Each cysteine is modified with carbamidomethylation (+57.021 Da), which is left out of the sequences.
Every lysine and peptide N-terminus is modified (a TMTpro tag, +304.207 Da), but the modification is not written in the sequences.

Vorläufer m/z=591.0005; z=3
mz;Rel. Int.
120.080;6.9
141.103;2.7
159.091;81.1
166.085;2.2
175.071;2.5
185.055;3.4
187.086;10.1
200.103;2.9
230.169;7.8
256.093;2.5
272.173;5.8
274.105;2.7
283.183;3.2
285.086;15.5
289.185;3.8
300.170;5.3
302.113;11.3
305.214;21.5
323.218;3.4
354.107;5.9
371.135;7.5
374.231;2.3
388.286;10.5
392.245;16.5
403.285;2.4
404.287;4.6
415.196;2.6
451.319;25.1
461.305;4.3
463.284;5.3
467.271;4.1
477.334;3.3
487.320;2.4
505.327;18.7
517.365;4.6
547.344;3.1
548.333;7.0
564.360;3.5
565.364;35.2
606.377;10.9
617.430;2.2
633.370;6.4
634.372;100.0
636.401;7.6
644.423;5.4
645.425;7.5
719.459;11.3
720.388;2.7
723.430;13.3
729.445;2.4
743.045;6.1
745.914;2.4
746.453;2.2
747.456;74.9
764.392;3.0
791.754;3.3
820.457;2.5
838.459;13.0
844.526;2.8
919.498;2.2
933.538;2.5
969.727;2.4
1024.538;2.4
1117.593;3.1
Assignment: SIEIWDSANK
ID confidence: almost certain, 99%
Competing matches: -
Modifications: only the fixed ones; Molecular formula: C67[13C]14H129N15[15N]4O24; Calculated monoisotopic mass: 1769.9809 Da; Explained intensity: 74%; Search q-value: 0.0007; Source protein: Myosin light chain kinase, smooth muscle (MYLK, Q15746); Position in protein: 1367-1376; Organism: Homo sapiens; Order not fixed by the main ion series: none
What each peak is: 634.372 [b3+]; 159.091 [Imm-W]; 747.456 [b4+]; 565.364 [y2+]; 451.319 [y1+]; 305.214 [whole tag]; 505.327 [b2+]; 392.245 [b1+]; 723.430 [y4+]; 838.459 [y5+]; 719.459 [a4+]; 302.113 [internal WD]; 606.377 [a3+]; 636.401 [y3+]; 548.333 [y2-NH3+]; 272.173 [internal IW-CO]; 300.170 [internal IW]; 477.334 [a2+]; 283.183 [y2++]; 1117.593 [b7-H2O+]; 274.105 [internal DSA]; 415.196 [internal IWD]; 933.538 [b5+]; 256.093 [internal DSA-H2O]; 820.457 [y5-H2O+]; 1024.538 [y6+]; 487.320 [b2-H2O+]; 729.445 [b4-H2O+]

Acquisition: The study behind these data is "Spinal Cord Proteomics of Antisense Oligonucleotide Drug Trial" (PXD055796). The analysed material came from Homo sapiens. Sample details: run type: fraction series; material: spinal cord tissue; extract: high-pH reversed-phase peptide fraction; fraction: 87. Protease used: trypsin. Instrument used: Orbitrap Astral. Fragmentation used: HCD.